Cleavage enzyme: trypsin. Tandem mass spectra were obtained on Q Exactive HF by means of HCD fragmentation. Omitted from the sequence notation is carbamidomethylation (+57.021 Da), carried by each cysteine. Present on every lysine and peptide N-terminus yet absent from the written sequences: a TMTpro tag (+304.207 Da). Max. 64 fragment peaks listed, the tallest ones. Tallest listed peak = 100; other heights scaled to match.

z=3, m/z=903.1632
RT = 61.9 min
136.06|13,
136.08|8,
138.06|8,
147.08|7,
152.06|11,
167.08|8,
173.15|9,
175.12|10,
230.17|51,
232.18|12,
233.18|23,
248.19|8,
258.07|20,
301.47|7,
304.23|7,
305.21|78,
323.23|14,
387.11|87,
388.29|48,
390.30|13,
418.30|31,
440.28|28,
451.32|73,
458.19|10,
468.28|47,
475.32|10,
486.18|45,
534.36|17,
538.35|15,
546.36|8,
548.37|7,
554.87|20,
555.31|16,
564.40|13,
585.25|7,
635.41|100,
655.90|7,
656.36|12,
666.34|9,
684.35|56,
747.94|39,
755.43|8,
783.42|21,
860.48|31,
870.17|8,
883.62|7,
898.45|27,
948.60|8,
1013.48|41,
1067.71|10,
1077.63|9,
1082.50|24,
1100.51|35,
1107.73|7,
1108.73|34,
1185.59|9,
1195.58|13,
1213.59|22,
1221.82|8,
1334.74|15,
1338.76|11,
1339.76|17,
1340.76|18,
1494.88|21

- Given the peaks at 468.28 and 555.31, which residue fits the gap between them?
  The step is 87.03; serine (S) has residue mass 87.03 and matches it.

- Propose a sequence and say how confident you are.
  YSEVDDSLPSGGEKPSK
Chance of being right: 99%
Other possibilities: nothing close

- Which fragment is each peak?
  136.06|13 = none,
136.08|8 = Imm-Y,
138.06|8 = none,
147.08|7 = none,
152.06|11 = none,
167.08|8 = none,
173.15|9 = none,
175.12|10 = none,
230.17|51 = none,
232.18|12 = none,
233.18|23 = none,
248.19|8 = none,
258.07|20 = none,
301.47|7 = none,
304.23|7 = none,
305.21|78 = cleaved tag,
323.23|14 = none,
387.11|87 = none,
388.29|48 = none,
390.30|13 = none,
418.30|31 = none,
440.28|28 = a(1)+,
451.32|73 = y(1)+,
458.19|10 = none,
468.28|47 = b(1)+,
475.32|10 = none,
486.18|45 = none,
534.36|17 = y(4)++,
538.35|15 = y(2)+,
546.36|8 = none,
548.37|7 = none,
554.87|20 = none,
555.31|16 = b(2)+,
564.40|13 = none,
585.25|7 = none,
635.41|100 = y(3)+,
655.90|7 = y(7)++,
656.36|12 = a(3)+,
666.34|9 = b(3)-H2O+,
684.35|56 = b(3)+,
747.94|39 = y(9)++,
755.43|8 = a(4)+,
783.42|21 = b(4)+,
860.48|31 = int(PSGGEK),
870.17|8 = none,
883.62|7 = none,
898.45|27 = b(5)+,
948.60|8 = none,
1013.48|41 = b(6)+,
1067.71|10 = y(4)+,
1077.63|9 = none,
1082.50|24 = b(7)-H2O+,
1100.51|35 = b(7)+,
1107.73|7 = none,
1108.73|34 = none,
1185.59|9 = a(8)+,
1195.58|13 = b(8)-H2O+,
1213.59|22 = b(8)+,
1221.82|8 = none,
1334.74|15 = none,
1338.76|11 = none,
1339.76|17 = none,
1340.76|18 = none,
1494.88|21 = y(9)+

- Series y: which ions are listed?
  y1, y2, y3, y4, y7 and y9.

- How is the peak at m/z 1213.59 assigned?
  Ion: b(8)+. m/z: 1213.59. Corresponds to the first 8 residues (YSEVDDSL), charge 1+.